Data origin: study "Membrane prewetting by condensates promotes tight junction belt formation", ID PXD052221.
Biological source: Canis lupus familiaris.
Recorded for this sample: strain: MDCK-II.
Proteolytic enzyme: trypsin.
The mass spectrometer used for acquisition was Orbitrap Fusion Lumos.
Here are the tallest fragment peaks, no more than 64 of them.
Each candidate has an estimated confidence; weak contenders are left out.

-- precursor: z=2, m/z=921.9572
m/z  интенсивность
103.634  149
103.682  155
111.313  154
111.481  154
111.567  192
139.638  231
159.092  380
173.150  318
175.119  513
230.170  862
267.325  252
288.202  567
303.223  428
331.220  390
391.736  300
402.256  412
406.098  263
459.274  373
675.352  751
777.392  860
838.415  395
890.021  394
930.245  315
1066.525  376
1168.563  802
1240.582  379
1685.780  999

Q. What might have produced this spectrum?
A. [+229.1629]-TATGDYIDSSWELR (99%)

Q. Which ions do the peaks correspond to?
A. imm. W at 159.09 | y1 at 175.12 | intact tag at 230.17 | y2 at 288.20 | a1 at 303.22 | b1 at 331.22 | b2 at 402.26 | b5 at 675.35 | y6 at 777.39 | b6 at 838.42 | b8 at 1066.53 | y9 at 1168.56 | b10 at 1240.58